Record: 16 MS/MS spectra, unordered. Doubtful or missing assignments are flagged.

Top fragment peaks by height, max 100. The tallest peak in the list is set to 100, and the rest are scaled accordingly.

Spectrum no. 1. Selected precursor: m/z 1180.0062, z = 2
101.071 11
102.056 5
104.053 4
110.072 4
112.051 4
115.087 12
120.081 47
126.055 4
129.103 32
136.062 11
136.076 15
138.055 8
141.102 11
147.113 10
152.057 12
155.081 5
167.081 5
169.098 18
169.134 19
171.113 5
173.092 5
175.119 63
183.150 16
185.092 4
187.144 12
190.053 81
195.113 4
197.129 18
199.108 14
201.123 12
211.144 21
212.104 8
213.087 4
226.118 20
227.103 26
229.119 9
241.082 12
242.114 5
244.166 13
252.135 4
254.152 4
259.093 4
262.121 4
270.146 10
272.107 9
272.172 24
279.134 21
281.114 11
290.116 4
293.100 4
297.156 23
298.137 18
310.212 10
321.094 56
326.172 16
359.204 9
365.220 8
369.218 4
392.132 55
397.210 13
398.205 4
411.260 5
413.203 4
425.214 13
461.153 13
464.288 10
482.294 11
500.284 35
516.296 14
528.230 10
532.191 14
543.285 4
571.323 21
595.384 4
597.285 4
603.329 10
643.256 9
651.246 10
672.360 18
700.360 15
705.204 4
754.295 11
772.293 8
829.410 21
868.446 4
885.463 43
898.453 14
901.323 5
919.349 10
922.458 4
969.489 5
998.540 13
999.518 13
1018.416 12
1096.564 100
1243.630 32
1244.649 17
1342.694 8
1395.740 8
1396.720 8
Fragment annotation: E immonium (102.056), M immonium (104.053), F immonium (120.081), y1 (175.119), b2-H3PO4 (197.129), internal-EAP (298.137), internal-PLD (326.172), internal-PGIE (397.210), b4-H3PO4 (413.203), y4 (500.284), b5-H3PO4 (528.230), y5 (571.323), internal-PGIEEA (597.285), b6-H3PO4 (643.256), y6 (700.360), b7-H3PO4 (772.293), y7 (829.410), b8-H3PO4 (919.349), y9 (999.518), b9-H3PO4 (1018.416), y10 (1096.564), y11 (1243.630), y11 isotope (1244.649), y12 (1342.694)
Peptide candidates:
1. T[Phospho]ISEDDEM[Oxidation]VFPGIEEAPLDR, 75%
2. TIS[Phospho]EDDEM[Oxidation]VFPGIEEAPLDR, 25%
The site of the modification is ambiguous.
Measured neutral mass: 2357.998 Da

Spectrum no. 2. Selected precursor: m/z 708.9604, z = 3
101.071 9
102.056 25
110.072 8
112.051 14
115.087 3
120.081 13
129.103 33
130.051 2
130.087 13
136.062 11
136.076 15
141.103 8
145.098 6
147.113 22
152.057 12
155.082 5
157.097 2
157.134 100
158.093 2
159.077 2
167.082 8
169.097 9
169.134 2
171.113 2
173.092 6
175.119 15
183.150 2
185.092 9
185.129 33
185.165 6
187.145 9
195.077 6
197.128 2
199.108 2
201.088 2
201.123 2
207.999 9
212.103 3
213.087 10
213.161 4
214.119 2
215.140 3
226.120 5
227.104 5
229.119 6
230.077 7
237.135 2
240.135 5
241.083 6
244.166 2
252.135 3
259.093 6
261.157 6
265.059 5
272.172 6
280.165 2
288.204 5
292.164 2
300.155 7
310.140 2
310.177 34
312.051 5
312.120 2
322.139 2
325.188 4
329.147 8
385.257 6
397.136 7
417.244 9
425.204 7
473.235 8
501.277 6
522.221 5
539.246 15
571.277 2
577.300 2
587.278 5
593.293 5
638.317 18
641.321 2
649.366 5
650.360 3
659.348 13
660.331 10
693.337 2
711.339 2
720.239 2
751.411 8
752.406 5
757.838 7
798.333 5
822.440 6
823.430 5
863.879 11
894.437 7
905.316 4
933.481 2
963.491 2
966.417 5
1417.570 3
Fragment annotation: no assignments
Peptide candidates: unassigned
Measured neutral mass: 2123.859 Da

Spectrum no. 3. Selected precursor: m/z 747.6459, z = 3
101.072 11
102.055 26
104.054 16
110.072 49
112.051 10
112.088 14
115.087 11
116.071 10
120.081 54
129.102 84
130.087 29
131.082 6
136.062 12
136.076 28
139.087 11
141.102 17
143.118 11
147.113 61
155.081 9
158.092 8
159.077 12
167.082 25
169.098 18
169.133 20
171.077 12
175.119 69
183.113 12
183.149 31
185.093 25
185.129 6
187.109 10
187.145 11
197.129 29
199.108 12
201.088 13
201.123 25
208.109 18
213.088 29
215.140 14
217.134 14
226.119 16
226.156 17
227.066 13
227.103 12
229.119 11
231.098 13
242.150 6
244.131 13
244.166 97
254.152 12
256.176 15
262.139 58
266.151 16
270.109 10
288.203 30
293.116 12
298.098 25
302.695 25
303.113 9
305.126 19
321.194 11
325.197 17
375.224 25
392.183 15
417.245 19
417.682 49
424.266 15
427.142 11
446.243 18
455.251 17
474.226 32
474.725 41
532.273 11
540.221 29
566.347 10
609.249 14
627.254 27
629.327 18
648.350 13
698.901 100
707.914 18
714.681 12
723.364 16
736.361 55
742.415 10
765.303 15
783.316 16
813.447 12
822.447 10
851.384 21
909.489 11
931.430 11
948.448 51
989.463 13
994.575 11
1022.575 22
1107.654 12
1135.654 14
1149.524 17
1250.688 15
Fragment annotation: no assignments
Peptide candidates: not identified
Measured neutral mass: 2239.916 Da

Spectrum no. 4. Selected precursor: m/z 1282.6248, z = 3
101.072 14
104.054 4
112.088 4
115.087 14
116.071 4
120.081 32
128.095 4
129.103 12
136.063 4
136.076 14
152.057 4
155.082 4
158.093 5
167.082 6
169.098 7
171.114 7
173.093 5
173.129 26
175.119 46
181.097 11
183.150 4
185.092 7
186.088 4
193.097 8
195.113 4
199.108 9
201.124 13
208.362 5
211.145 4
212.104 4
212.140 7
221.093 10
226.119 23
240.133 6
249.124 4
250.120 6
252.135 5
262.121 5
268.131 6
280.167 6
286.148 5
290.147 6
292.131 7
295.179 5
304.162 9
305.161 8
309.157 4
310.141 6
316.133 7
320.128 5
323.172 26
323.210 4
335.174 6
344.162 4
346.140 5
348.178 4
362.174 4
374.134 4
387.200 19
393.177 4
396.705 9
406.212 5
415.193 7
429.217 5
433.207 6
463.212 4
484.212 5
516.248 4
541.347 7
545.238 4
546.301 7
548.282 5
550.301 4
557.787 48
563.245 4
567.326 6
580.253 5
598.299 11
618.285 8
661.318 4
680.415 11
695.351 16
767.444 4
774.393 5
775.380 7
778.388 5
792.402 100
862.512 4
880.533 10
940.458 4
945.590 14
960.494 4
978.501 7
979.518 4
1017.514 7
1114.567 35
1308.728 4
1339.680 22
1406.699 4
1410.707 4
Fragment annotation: no assignments
Peptide candidates: unassigned
Measured neutral mass: 3844.853 Da

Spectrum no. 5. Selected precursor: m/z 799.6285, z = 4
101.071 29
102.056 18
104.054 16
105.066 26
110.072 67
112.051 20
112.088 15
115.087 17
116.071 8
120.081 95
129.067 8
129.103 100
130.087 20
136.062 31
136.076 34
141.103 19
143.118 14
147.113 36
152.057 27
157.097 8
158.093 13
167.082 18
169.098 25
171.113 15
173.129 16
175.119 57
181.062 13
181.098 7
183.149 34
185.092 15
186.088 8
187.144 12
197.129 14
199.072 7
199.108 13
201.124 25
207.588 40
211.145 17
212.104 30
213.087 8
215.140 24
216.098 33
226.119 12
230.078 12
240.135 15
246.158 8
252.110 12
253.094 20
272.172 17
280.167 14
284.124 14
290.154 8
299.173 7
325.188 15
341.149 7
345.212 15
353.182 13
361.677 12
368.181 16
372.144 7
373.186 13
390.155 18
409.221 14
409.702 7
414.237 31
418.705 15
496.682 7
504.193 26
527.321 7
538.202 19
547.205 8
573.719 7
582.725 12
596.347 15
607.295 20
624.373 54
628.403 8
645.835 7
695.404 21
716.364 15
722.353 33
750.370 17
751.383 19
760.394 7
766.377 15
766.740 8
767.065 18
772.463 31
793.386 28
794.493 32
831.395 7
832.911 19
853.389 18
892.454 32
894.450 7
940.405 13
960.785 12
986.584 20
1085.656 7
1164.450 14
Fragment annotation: no assignments
Peptide candidates: unknown
Measured neutral mass: 3194.485 Da

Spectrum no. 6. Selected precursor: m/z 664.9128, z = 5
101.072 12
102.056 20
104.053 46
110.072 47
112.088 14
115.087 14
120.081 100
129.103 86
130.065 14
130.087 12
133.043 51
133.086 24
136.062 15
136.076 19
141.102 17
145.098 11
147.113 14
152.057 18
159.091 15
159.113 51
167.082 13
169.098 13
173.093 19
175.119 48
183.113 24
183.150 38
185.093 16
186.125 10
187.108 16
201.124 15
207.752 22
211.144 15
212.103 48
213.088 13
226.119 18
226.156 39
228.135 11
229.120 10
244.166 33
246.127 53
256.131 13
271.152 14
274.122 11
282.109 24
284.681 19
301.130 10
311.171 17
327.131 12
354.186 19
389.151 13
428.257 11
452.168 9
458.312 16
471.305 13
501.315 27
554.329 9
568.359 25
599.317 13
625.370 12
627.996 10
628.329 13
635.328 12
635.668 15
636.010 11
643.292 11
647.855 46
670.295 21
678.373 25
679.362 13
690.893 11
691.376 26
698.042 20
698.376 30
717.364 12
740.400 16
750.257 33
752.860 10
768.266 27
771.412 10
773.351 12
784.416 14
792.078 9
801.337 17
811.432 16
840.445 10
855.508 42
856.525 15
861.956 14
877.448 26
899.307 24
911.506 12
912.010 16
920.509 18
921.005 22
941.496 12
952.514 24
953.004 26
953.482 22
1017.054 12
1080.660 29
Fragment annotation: no assignments
Peptide candidates: unidentified
Measured neutral mass: 3319.528 Da

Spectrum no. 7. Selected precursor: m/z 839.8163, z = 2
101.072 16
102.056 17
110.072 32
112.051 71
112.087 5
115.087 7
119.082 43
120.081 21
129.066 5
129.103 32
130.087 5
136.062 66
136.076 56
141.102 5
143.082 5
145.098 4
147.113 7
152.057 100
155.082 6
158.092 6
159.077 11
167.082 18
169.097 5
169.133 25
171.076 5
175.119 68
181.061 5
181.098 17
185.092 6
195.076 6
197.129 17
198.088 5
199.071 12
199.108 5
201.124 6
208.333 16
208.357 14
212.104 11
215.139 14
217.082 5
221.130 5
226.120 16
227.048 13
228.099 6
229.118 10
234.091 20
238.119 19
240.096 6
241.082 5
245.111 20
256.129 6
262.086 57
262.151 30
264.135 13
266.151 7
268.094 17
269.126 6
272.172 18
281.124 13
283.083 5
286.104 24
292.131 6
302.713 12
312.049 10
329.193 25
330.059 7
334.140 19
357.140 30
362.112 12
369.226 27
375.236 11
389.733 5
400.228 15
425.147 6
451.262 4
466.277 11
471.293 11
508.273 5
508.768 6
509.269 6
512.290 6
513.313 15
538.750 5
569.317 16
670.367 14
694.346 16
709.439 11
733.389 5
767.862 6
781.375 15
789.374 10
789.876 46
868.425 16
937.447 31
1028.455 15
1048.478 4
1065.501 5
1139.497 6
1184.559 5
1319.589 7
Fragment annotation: Q immonium (101.072), E immonium (102.056), H immonium (110.072), R-NH3 immonium (112.087), Y immonium (136.076), y1-NH3 (158.092), y1 (175.119), a2 (234.091), b2 (262.086), y2 (262.151), y3 (375.236), b3 (425.147), y4 (512.290), y5 (569.317), y6 (670.367), y8-H3PO4 (868.425), y9-H3PO4 (1028.455), y11-H3PO4 (1319.589)
Peptide candidates:
1. TC[Carbamidomethyl]YQC[Carbamidomethyl]S[Phospho]ETGHISR, 85%
Mods: carbamidomethylation on C2, carbamidomethylation on C5 and phosphorylation on S6 | Error: -5.7 ppm | Measured neutral mass: 1677.618 Da | Stretches of unproven order: T1-C2, Q4-E7

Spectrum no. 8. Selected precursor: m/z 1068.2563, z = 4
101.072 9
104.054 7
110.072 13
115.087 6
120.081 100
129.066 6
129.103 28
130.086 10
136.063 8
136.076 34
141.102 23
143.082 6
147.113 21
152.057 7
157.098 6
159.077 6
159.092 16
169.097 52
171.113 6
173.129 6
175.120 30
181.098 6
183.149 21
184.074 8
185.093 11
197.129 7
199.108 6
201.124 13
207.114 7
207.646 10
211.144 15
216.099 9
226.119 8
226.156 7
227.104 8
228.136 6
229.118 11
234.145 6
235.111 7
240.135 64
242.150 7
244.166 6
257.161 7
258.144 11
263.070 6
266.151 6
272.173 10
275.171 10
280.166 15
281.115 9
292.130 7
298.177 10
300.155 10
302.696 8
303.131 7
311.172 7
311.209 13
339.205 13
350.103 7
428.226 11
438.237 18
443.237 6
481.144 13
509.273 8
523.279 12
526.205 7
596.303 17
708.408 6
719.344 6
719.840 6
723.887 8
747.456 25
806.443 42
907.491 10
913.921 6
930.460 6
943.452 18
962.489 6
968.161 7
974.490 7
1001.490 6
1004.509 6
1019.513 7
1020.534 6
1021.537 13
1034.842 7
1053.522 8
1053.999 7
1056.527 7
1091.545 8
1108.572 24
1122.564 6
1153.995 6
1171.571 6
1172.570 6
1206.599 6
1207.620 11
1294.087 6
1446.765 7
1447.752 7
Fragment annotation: no assignments
Peptide candidates: no reliable match
Measured neutral mass: 4268.996 Da

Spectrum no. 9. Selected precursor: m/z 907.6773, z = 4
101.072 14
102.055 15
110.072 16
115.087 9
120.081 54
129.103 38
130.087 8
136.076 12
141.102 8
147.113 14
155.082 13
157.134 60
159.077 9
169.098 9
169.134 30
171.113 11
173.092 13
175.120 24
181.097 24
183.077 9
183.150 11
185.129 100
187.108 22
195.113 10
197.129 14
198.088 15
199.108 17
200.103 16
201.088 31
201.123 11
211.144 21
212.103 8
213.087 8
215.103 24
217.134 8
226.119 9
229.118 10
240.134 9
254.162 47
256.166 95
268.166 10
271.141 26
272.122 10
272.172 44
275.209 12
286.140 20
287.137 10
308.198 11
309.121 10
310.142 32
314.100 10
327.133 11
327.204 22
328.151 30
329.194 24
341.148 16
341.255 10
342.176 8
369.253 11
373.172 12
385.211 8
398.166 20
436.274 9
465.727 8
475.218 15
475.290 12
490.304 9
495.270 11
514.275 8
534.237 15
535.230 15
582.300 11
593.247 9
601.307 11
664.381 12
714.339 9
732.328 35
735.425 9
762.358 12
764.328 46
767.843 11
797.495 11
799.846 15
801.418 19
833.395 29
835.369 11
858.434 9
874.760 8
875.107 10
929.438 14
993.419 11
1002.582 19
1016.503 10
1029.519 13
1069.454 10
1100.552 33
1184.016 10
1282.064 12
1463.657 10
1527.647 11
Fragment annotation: no assignments
Peptide candidates: not identified
Measured neutral mass: 3626.680 Da

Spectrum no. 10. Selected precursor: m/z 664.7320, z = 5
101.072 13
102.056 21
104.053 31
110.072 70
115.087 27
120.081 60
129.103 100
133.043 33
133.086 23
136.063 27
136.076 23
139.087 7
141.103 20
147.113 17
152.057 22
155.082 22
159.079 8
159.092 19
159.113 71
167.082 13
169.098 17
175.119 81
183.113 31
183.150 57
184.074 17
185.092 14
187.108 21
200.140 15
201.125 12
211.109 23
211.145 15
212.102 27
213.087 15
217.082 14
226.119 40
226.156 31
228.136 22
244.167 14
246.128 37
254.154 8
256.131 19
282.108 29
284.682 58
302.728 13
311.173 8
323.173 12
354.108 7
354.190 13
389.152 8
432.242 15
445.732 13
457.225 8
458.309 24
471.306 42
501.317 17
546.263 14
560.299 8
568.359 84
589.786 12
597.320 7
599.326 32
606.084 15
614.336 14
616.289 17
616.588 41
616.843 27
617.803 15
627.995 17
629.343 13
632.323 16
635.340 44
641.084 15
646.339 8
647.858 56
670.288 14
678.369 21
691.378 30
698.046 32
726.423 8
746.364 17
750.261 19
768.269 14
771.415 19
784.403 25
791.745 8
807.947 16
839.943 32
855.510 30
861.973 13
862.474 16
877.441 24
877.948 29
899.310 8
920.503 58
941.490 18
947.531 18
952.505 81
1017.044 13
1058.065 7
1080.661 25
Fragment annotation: no assignments
Peptide candidates: none found
Measured neutral mass: 3318.624 Da

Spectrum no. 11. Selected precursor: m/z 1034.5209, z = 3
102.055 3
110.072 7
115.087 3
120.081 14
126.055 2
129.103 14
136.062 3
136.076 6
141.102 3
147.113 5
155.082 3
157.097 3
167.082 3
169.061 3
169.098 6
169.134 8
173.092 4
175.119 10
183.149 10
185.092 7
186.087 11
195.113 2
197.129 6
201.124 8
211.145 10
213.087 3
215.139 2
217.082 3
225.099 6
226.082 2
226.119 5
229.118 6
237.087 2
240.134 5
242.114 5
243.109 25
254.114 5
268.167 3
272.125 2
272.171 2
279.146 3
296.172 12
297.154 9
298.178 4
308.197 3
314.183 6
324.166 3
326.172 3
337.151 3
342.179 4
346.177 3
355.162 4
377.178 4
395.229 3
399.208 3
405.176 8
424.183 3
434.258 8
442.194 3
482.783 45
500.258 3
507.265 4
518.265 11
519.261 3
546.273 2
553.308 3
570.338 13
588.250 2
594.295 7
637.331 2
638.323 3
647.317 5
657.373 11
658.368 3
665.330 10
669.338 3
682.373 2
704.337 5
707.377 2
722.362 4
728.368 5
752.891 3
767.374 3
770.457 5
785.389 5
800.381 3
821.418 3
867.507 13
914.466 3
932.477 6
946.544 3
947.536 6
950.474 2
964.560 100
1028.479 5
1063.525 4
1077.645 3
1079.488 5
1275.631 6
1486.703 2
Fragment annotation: no assignments
Peptide candidates: no reliable match
Measured neutral mass: 3100.541 Da

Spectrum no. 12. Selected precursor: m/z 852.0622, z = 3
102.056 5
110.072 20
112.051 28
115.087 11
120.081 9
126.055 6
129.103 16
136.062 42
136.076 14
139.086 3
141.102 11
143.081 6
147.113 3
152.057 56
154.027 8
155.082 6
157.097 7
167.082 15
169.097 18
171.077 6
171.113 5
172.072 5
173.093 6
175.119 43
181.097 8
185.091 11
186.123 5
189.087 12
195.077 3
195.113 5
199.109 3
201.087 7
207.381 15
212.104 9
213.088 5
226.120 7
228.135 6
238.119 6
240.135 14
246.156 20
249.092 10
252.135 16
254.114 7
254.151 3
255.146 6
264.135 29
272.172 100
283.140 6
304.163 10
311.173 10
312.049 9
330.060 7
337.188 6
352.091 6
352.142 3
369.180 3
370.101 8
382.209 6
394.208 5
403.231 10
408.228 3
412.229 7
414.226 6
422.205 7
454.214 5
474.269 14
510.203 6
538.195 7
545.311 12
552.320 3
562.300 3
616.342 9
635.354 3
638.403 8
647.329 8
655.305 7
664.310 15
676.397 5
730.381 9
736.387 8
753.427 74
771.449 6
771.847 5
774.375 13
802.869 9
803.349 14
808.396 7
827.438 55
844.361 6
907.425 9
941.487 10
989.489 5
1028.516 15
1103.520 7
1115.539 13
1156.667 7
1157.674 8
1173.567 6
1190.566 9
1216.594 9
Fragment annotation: no assignments
Peptide candidates: no reliable match
Measured neutral mass: 2553.165 Da

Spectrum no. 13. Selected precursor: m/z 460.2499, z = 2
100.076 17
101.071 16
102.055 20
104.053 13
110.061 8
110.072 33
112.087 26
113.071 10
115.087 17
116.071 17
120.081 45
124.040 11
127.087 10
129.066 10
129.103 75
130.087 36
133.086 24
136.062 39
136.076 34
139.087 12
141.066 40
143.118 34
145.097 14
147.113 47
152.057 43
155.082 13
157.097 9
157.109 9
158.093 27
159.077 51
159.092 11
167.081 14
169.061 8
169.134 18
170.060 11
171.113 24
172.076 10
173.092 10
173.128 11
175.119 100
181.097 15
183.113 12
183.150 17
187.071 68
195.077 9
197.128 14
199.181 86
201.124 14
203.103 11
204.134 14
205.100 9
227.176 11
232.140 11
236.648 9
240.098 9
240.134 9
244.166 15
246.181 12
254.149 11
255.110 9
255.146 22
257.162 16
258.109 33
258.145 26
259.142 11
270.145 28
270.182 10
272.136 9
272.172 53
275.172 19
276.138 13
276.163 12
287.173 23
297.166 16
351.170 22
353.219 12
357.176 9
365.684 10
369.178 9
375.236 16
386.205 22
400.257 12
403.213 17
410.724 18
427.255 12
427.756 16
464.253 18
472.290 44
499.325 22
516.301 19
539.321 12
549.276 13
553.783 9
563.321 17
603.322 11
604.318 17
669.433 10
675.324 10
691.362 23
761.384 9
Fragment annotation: no assignments
Peptide candidates: none found
Measured neutral mass: 918.485 Da

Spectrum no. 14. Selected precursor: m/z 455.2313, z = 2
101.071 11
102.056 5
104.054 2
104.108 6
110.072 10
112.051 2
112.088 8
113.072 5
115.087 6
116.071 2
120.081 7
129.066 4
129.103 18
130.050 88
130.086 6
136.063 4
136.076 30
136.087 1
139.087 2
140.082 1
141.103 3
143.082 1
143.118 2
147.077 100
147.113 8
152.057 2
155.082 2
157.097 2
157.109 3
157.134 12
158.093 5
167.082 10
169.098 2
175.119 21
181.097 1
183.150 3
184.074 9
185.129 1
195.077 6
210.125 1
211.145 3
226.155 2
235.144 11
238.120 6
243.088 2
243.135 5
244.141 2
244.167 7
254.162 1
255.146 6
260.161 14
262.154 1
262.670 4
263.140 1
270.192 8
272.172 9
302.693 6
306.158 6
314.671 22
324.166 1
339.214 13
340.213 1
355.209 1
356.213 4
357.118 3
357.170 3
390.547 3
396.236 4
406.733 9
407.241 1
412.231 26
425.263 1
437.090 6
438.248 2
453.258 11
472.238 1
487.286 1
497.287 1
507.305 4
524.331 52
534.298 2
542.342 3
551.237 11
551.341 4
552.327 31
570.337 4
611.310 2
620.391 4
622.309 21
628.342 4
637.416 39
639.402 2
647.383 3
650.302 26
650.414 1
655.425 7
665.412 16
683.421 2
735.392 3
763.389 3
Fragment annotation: no assignments
Peptide candidates: none found
Measured neutral mass: 908.448 Da

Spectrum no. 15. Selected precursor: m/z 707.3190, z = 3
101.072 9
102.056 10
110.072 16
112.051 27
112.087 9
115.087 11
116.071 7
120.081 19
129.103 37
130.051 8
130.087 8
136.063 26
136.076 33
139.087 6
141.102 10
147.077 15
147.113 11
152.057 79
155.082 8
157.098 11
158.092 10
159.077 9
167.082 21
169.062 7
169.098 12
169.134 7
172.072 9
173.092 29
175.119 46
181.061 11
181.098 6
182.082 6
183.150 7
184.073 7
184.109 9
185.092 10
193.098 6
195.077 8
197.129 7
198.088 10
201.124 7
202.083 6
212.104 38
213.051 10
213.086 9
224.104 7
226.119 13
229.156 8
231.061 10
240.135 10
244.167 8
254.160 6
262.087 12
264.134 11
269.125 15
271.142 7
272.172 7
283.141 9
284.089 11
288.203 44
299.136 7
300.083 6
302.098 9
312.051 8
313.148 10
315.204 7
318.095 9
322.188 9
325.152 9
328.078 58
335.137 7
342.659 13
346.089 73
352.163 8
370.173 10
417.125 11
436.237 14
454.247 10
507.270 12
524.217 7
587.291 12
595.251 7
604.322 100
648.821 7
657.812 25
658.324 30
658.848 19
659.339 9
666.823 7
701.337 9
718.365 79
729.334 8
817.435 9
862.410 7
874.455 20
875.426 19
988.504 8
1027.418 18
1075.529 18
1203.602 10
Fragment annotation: no assignments
Peptide candidates: none found
Measured neutral mass: 2118.935 Da

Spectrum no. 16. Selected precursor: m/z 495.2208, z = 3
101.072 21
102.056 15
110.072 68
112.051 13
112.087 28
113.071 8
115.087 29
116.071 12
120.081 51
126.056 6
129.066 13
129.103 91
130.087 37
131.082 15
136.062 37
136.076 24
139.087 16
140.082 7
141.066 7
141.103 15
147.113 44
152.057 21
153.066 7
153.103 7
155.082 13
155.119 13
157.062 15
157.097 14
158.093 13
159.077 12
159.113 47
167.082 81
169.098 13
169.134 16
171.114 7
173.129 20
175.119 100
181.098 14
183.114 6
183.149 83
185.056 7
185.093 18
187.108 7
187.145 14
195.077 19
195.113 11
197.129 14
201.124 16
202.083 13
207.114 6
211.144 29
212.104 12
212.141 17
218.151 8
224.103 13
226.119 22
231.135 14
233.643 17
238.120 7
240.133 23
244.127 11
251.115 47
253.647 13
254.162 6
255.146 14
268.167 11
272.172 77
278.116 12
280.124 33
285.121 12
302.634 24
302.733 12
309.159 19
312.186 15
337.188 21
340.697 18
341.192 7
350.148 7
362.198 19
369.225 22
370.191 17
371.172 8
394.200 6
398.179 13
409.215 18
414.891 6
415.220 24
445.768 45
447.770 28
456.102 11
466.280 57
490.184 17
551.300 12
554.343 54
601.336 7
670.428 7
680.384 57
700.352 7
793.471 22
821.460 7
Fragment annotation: Q immonium (101.072), H immonium (110.072), R-NH3 immonium (112.087), y1-NH3 (158.093), y1 (175.119), b2-NH3 (185.056), b2 (202.083), y4++ (233.643), y2-H2O (254.162), y2-NH3 (255.146), y2 (272.172), b3-H3PO4 (285.121), y3 (369.225), y4 (466.280)
Peptide candidates:
1. SNT[Phospho]PQLC[Carbamidomethyl]HPPPR, 98%
Mods: phosphorylation on T3 and carbamidomethylation on C7 | Error: -2.2 ppm | Measured neutral mass: 1482.641 Da | Stretches of unproven order: S1-N2, T3-H8

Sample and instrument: The sample derives from Neurospora crassa. Acquired on Q Exactive.